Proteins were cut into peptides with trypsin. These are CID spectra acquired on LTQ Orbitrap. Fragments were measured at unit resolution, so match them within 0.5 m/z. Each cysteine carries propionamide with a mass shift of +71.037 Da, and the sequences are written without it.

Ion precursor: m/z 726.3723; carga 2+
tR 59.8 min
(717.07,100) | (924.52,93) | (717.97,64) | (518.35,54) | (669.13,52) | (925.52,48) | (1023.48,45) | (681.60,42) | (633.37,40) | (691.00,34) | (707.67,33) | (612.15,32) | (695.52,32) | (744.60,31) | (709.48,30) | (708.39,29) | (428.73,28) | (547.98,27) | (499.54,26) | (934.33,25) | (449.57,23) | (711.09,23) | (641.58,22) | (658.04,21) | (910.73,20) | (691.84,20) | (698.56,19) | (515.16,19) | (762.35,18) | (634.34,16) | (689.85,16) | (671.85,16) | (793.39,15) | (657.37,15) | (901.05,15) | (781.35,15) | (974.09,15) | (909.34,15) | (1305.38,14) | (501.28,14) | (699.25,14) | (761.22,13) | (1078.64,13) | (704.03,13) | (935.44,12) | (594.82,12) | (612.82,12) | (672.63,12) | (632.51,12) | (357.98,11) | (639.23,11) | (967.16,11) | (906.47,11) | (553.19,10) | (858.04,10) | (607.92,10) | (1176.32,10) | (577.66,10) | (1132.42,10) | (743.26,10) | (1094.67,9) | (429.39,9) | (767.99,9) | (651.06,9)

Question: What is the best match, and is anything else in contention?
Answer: DLEAVYKDGSNLK 99%

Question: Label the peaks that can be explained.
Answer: 357.98 [b3]; 429.39 [b4]; 501.28 [y5-NH3]; 518.35 [y5]; 547.98 [y10²⁺]; 612.15 [y11²⁺]; 633.37 [y6]; 634.34 [y6 M+1]; 669.13 [y12²⁺]; 717.07 [prec-H2O²⁺]; 761.22 [y7]; 906.47 [y8-H2O or a8]; 924.52 [y8]; 925.52 [y8 M+1]; 934.33 [b8]; 935.44 [b8 M+1]; 1023.48 [y9]; 1078.64 [b10]; 1094.67 [y10]; 1305.38 [b12]